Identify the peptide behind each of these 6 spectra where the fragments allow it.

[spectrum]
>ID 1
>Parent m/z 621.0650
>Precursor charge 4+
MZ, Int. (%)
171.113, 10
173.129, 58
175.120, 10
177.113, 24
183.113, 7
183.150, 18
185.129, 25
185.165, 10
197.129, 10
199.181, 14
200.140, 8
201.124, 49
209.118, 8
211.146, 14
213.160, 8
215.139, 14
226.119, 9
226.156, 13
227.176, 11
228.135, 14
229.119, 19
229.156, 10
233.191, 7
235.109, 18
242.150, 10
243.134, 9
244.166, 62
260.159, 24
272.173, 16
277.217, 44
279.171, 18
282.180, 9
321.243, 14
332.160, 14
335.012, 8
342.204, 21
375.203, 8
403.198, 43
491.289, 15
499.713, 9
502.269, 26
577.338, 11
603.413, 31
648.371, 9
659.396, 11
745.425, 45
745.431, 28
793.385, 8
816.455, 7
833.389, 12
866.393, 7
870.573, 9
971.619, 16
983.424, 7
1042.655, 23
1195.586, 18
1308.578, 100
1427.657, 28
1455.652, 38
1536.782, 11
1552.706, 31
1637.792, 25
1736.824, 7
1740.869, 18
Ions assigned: 244.166 = y(2) +PK, 577.338 = y(5) +YAV, 648.371 = y(6) +A, 745.425 = y(7) +P, 816.455 = y(8) +A, 185.129 = b(2) +IA, 983.424 = b(10), 1308.578 = b(13) +PID, 1455.652 = b(14) +F, 1552.706 = b(15) +P, 1736.824 = b(17) +LA, 226.156 = y(2)-H2O, 1427.657 = a(14), 242.150 = internal-AAV, 282.180 = internal-PLA, 332.160 = internal-PAY, 403.198 = internal-APAY, 502.269 = internal-PAYAV
Likeliest peptide: IAAFADAAVDPIDFPLAPAYAVPK, carrying a calcium ion in place of two protons (+37.947 Da) at an undetermined site, 40%; another sequence or form, 60%

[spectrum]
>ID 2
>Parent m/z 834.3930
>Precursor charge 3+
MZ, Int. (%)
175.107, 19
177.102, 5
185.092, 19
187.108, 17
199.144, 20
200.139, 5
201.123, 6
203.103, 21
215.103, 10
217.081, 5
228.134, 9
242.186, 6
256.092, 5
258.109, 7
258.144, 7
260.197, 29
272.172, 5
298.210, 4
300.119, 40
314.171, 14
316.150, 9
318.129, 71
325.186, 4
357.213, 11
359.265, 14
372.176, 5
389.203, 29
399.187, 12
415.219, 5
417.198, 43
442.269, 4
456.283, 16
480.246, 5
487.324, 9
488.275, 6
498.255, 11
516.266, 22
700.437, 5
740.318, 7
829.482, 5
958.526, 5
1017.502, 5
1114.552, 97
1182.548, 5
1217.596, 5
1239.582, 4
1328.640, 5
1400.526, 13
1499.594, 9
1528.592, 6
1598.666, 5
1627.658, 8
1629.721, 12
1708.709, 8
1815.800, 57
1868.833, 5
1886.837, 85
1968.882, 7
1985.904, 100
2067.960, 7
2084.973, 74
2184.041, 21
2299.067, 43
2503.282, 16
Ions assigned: 260.197 = y(2) +LK, 359.265 = y(3) +V, 487.324 = y(4) +Q, 700.437 = y(6) +NV, 829.482 = y(7) +E, 958.526 = y(8) +E, 1239.582 = y(11) +GSD(+21.98), 1815.800 = y(16), 1886.837 = y(17) +A, 1985.904 = y(18) +V, 2084.973 = y(19) +V, 2184.041 = y(20) +V, 2299.067 = y(21) +D, 203.103 = b(2) +TT, 318.129 = b(3) +D, 417.198 = b(4) +V, 516.266 = b(5) +V, 242.186 = y(2)-H2O, 1868.833 = y(17)-H2O, 1968.882 = y(18)-NH3, 2067.960 = y(19)-NH3, 185.092 = b(2)-H2O, 300.119 = b(3)-H2O, 399.187 = b(4)-H2O, 498.255 = b(5)-H2O, 175.107 = a(2), 389.203 = a(4), 488.275 = a(5), 187.108 = internal-DV-CO, 199.144 = internal-VV, 200.139 = internal-VQ-CO, 215.103 = internal-DV, 217.081 = internal-TD, 228.134 = internal-VQ, 258.109 = internal-AGE, 298.210 = internal-VVV, 314.171 = internal-DVV, 316.150 = internal-TDV, 415.219 = internal-TDVV
Likeliest peptide: TTDVVVAGEFDQGSDEENVQVLK, carrying a sodium ion in place of a proton (+21.982 Da) at an undetermined site, 90%

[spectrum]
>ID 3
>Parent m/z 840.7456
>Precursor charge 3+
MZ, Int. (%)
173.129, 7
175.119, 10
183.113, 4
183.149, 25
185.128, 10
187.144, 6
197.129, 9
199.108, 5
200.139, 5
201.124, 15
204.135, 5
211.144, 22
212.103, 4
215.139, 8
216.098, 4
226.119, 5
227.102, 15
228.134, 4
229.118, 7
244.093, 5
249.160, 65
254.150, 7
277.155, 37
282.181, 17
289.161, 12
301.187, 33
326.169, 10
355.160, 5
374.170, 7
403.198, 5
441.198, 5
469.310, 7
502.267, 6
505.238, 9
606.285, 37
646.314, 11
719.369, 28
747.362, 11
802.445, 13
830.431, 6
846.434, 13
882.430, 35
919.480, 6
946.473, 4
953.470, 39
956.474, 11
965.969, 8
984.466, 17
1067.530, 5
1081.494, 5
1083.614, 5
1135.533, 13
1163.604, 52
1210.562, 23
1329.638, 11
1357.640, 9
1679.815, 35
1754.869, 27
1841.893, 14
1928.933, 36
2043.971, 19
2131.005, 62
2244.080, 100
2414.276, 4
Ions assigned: 175.119 = y(1) +R, 289.161 = y(2) +N, 505.238 = y(4) +SE, 606.285 = y(5) +T, 719.369 = y(6) +L, 882.430 = y(7) +Y, 953.470 = y(8) +A, 1163.604 = y(10) +PL, 1754.869 = y(15), 1841.893 = y(16) +S, 1928.933 = y(17) +S, 2043.971 = y(18) +D, 2131.005 = y(19) +S, 2244.080 = y(20) +L, 277.155 = b(2) +YI, 1210.562 = b(11), 1357.640 = b(12) +F, 956.474 = y(17)-NH3++, 249.160 = a(2), 1329.638 = a(12), 173.129 = internal-LS-CO, 183.113 = internal-LS-H2O, 183.149 = internal-PL-CO, 185.128 = internal-LA, 187.144 = internal-LT-CO, 197.129 = internal-PV, 201.124 = internal-LS, 211.144 = internal-PL, 215.139 = internal-LT, 216.098 = internal-EN-CO, 244.093 = internal-EN, 282.181 = internal-PLA
Likeliest peptide: YILSDSSPVPEFPLAYLTSENR with a sodium ion in place of a proton (+21.982 Da) (unlocalised), 90%

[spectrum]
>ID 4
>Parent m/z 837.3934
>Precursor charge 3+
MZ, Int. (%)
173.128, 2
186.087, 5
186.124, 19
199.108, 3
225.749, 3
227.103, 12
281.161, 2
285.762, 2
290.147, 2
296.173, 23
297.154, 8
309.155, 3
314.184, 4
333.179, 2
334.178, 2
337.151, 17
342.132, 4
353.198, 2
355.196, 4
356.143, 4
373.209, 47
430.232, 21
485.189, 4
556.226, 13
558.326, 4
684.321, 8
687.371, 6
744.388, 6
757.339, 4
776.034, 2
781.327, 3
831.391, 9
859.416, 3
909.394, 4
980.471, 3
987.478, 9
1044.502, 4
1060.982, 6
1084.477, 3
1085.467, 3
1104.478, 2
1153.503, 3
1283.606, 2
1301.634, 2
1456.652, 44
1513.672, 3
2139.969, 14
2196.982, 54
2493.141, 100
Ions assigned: 373.209 = y(3) +PEK, 558.326 = y(5) +GK, 744.388 = y(6) +E(+57.02), 859.416 = y(7) +D, 987.478 = y(8) +Q, 1044.502 = y(9) +G, 1513.672 = y(13), 757.339 = y(13)++, 2196.982 = y(19), 186.087 = b(2) +QG, 314.184 = b(3) +K, 355.196 = y(3)-H2O, 1283.606 = y(11)-H2O, 296.173 = b(3)-H2O, 297.154 = b(3)-NH3, 781.327 = b(7)-NH3, 980.471 = b(9)-NH3, 1060.982 = b(19)-NH3++, 831.391 = precursor-H2O+++, 342.132 = internal-PDE, 356.143 = internal-PEE, 485.189 = internal-PEEE, 556.226 = internal-PEEEA, 684.321 = internal-PEEEAK
Likeliest peptide: QGKPEEEAKPDEQGQDE(+57.02)GKPEK, 10%; QGKPEEEAKPDEQGQDEGK(+57.02)PEK, 10%; QGKPEEEAKPDEQGQD(+57.02)EGKPEK, 10%; QGKPEEEAKPDEQGQDEGKPE(+57.02)K, 5%; another sequence or form, 65%

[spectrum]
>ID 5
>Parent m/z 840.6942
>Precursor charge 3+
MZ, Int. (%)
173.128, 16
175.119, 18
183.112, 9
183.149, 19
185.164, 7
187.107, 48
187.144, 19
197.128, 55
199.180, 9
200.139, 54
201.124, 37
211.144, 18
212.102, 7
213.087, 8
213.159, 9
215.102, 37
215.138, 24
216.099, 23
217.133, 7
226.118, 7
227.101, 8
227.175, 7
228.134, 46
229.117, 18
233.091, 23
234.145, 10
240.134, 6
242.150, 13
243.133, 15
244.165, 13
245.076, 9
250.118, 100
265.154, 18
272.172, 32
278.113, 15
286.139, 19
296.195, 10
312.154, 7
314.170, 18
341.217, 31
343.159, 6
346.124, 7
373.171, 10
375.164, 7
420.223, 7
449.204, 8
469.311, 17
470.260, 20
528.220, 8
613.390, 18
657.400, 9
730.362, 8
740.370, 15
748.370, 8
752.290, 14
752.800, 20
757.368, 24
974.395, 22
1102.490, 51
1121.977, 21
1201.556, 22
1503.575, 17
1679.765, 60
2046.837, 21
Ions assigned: 234.145 = y(2) +SK, 420.223 = y(3) +W, 748.370 = y(6) +WAA, 1503.575 = y(12), 752.290 = y(12)++, 974.395 = y(16)++, 2046.837 = y(17) +V, 1121.977 = y(19)++ +PV, 278.113 = b(2) +NY, 375.164 = b(3) +P, 730.362 = y(6)-H2O, 250.118 = a(2)
Likeliest peptide: NYPVVSIEDPFDQDDWAAWSK with a calcium ion in place of two protons (+37.947 Da) (unlocalised), 40%; another sequence or form, 60%

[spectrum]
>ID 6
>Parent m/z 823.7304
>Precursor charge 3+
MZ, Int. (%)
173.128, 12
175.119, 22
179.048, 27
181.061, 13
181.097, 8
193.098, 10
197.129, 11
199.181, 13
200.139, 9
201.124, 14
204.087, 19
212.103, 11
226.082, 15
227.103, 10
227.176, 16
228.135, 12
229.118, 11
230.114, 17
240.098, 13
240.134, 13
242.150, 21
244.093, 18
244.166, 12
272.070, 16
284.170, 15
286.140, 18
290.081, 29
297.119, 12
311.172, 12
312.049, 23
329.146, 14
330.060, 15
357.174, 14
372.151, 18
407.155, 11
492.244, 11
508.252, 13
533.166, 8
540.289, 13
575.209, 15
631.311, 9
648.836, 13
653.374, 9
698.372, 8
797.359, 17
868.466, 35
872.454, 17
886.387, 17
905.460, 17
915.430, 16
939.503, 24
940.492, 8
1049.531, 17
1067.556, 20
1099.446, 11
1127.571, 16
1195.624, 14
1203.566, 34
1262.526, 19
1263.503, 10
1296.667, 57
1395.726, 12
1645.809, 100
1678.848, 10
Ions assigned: 284.170 = y(2) +HK, 540.289 = y(4) +QQ, 653.374 = y(5) +I, 868.466 = y(7) +SQ, 939.503 = y(8) +A, 1067.556 = y(9) +Q, 1195.624 = y(10) +Q, 1296.667 = y(11) +T, 648.836 = y(11)++, 1395.726 = y(12) +V, 698.372 = y(12)++, 290.081 = b(2) +C(+57.02)Q(+0.98), 533.166 = b(4) +NE, 1678.848 = y(15)-NH3, 272.070 = b(2)-H2O, 372.151 = internal-NEQ
Likeliest peptide: C(+57.02)Q(+0.98)NEQLQTAVTQQASQIQQHK, 85%; C(+57.02)QN(+0.98)EQLQTAVTQQASQIQQHK, 15%

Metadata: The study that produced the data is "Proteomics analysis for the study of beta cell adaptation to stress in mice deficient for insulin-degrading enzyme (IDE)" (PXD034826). The sample was sourced from Mus musculus. The protease used was trypsin. Measured on timsTOF. Processing: isotope clusters collapsed and converted to charge 1; other peaks left as measured.